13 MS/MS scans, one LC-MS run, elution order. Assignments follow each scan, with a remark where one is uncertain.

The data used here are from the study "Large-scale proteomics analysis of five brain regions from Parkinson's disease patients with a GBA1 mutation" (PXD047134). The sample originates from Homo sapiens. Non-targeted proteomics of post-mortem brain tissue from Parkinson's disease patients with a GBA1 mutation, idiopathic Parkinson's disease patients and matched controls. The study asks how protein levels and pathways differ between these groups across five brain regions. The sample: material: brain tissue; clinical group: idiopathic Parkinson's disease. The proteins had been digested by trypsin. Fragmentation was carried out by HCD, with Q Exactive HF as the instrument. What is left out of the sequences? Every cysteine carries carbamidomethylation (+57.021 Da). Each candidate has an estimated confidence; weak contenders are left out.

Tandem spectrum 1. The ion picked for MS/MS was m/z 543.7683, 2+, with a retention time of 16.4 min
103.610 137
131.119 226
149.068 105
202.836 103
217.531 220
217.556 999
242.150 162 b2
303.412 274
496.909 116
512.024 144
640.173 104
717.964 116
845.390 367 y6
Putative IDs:
  QLYEMM[Oxidation]KK	very weak
  QLYEM[Oxidation]MKK	very weak
Positional isomers that this scan does not fully resolve.

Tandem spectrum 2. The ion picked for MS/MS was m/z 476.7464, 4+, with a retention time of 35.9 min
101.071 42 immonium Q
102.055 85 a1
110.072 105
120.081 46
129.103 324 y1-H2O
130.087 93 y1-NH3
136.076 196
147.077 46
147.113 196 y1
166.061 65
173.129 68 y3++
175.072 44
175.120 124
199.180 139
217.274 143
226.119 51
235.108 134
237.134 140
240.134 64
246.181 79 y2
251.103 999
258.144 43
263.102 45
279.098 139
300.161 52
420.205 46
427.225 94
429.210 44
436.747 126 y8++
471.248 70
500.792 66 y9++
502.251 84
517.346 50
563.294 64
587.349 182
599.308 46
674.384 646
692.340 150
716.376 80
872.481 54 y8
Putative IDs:
  EGM[Oxidation]QLISEKPETEAVVK	strong

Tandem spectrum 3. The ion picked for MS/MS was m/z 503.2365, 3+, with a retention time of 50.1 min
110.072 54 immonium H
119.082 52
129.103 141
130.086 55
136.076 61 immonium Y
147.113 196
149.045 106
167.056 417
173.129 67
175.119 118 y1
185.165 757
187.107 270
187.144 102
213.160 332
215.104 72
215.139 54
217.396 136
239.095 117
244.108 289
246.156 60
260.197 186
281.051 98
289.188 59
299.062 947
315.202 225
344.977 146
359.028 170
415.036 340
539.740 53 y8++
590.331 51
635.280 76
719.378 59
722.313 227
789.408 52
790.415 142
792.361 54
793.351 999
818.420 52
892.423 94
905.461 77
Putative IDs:
  TQSIYDDMKNHR	weak
  YSYTSTSDDNLLK as its M+1 isotope	very weak
Another sequence also explains some of the peaks.
Likely also present: LVASMEEAR, 2+, precursor 503.26. Ions: b2 = 213.160, y2 = 246.156, y5 = 635.280, y6 = 722.313, y7 = 793.351, y8 = 892.423

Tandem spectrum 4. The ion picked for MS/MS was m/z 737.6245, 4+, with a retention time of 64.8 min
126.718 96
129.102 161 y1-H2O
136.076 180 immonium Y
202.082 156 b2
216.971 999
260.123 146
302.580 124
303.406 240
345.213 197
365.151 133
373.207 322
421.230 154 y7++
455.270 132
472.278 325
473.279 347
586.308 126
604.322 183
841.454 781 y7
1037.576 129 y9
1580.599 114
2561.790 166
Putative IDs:
  NSYGAPAEDIKHNQVSAQPVPQEPSRK	weak

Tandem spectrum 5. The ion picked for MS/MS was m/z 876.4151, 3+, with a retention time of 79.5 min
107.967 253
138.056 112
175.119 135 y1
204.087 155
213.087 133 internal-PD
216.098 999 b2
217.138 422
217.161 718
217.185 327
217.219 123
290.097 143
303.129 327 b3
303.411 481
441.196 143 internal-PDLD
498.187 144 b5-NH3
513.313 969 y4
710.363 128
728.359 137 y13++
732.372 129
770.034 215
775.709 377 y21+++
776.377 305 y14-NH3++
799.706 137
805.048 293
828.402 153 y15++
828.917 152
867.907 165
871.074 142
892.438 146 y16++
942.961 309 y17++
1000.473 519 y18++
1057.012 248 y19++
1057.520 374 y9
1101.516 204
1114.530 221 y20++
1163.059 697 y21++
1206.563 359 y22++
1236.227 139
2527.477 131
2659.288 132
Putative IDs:
  TNSPDLDTQSLSHSSGTDRDPLQR	very strong

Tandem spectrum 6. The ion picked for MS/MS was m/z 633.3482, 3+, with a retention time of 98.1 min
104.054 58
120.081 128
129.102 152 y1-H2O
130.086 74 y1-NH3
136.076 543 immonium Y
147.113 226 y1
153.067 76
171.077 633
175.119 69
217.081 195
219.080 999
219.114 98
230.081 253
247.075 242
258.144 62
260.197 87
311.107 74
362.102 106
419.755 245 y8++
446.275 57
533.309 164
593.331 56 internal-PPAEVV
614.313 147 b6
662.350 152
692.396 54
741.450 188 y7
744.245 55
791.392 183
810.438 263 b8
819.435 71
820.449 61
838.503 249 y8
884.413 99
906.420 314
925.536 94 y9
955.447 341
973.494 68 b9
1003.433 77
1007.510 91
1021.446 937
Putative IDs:
  KLEEGGPVYSPPAEVVVK	strong
Likely also present: DMDDEESWIK, 2+, precursor 634.26. Ions: b2 = 247.075, y2 = 260.197, b3 = 362.102, y3 = 446.275, y4 = 533.309, y5 = 662.350, y6 = 791.392, y7 = 906.420, y8 = 1021.446

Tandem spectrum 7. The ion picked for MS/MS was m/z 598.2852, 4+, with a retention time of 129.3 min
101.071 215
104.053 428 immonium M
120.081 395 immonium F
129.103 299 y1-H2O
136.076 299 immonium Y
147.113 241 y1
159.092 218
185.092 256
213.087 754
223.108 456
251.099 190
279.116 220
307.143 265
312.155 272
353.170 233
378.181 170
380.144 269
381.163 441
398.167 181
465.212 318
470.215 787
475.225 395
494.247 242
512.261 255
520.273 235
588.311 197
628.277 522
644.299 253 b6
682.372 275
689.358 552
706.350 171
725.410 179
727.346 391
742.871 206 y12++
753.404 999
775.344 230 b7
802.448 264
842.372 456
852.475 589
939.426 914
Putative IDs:
  ASERAEMMELNDRFASYIEK	weak
Likely also present: GFGHIGIAVPDVYSACK, 3+, precursor 597.64. Ions: y2 = 307.143, y3 = 378.181, y4 = 465.212, b5 = 512.261, y5 = 628.277, b7 = 682.372, y6 = 727.346, b8 = 753.404, y7 = 842.372, b9 = 852.475, y8 = 939.426

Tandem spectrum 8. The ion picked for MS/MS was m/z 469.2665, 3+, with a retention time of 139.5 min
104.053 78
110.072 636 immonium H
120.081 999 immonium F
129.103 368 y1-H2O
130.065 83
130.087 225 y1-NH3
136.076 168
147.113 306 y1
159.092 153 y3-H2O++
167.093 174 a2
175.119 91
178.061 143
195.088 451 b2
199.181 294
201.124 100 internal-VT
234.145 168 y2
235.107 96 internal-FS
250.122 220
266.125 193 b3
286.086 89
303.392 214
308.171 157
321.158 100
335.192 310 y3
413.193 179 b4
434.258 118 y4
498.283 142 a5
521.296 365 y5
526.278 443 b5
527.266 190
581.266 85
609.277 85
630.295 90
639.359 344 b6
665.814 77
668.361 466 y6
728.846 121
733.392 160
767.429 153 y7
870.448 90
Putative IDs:
  GHAFILVFSVTSK	very strong

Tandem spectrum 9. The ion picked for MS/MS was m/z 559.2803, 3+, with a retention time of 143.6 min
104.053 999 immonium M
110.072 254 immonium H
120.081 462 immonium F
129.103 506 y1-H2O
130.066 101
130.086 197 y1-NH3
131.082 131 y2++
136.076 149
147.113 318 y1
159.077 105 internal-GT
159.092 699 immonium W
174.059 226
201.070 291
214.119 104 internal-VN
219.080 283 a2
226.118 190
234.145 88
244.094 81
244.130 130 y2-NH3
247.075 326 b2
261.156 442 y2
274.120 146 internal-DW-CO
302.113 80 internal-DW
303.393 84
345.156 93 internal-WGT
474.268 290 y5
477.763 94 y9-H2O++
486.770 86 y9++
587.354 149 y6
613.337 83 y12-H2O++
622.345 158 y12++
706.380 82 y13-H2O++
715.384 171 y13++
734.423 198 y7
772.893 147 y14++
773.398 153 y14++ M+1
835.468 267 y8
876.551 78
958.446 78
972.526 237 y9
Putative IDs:
  MDWGTLHTFIGGVNK	very strong

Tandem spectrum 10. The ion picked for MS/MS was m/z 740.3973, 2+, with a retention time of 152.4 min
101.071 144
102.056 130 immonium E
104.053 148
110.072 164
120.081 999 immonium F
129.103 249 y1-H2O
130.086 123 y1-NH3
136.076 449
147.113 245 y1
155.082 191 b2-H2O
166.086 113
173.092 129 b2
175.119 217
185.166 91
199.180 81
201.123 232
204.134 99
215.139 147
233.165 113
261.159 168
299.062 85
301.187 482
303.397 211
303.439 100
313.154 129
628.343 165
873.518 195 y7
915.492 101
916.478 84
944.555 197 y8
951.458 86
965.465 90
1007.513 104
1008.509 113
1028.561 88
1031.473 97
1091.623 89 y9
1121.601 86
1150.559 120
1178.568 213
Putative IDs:
  ATESFAWNITVLK	strong

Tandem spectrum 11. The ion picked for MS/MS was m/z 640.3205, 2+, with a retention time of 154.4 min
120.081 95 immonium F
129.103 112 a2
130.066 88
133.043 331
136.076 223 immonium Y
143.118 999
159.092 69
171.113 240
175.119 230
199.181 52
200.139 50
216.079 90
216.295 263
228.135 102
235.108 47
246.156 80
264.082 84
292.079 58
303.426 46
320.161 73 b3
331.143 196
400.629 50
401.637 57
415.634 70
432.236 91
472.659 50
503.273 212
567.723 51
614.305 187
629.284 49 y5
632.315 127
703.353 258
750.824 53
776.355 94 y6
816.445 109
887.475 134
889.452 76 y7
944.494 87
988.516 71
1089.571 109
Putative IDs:
  GVYAIFGFYDK	strong

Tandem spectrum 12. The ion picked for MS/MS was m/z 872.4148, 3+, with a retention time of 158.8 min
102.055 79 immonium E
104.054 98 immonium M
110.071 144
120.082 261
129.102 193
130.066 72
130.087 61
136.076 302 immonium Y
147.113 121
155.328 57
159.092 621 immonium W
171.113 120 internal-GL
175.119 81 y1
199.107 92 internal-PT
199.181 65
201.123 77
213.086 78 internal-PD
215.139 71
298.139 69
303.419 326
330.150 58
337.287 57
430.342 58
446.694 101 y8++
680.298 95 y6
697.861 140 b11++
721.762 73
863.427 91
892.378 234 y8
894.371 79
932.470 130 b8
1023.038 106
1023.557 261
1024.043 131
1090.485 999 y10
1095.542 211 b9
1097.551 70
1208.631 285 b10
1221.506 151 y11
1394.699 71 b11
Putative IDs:
  LYREEGLAYIWMPTPDMSTEGR	strong

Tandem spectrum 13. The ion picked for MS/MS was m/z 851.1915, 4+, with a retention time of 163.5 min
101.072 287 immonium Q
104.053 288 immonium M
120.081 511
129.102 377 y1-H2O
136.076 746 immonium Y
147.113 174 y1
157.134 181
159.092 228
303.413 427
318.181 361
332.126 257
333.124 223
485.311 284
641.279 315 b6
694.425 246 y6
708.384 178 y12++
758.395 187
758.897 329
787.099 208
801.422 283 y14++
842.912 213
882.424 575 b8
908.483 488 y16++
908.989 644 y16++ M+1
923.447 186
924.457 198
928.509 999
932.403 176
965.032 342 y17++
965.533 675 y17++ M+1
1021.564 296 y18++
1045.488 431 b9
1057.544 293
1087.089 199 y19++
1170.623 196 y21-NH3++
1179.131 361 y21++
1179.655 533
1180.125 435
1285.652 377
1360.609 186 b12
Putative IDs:
  LPEADDIQYPSMLLLTADHDDRVVPLHSLK	strong